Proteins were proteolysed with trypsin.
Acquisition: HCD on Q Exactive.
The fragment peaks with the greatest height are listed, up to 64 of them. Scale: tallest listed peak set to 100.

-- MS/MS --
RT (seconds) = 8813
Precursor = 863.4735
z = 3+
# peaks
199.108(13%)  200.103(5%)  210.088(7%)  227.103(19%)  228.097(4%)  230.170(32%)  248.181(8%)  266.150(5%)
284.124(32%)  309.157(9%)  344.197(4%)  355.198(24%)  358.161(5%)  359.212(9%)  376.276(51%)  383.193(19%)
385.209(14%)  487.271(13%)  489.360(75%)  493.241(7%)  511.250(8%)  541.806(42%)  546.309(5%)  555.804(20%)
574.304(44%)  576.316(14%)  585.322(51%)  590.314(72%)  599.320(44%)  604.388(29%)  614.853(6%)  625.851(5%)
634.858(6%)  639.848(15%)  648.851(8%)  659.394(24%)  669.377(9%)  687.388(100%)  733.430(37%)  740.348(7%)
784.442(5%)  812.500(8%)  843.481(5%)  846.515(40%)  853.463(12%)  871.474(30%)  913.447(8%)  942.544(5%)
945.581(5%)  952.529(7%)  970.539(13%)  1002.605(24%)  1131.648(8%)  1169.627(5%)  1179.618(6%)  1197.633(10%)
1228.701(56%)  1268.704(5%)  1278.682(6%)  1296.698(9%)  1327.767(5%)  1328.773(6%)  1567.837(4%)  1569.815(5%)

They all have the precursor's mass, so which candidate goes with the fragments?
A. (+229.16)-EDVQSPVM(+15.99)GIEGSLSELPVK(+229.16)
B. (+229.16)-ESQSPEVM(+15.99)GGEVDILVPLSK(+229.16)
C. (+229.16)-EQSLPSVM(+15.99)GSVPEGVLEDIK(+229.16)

Final answer: C, (+229.16)-EQSLPSVM(+15.99)GSVPEGVLEDIK(+229.16). Tally of matched b and y ions: 2 for A, 3 for B and 18 for C.

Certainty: fairly confident
Peak labels:
199.108  int. PE-CO
227.103  int. PE
230.170  cleaved tag
284.124  int. PEG
358.161  int. LED
359.212  b1+
376.276  y1+
383.193  int. VPEG
385.209  int. SLPS
487.271  b2+
489.360  y2+
546.309  a3+
574.304  b3+
604.388  y3+
614.853  y9++
659.394  a4+
669.377  b4-H2O+
687.388  b4+
733.430  y4+
784.442  b5+
843.481  a6+
846.515  y5+
853.463  b6-H2O+
871.474  b6+
942.544  a7+
945.581  y6+
952.529  b7-H2O+
970.539  b7+
1002.605  y7+
1131.648  y8+
1197.633  b10-CH4SO+
1228.701  y9+
1296.698  b11-CH4SO+
1327.767  y10+
1328.773  y10+ iso1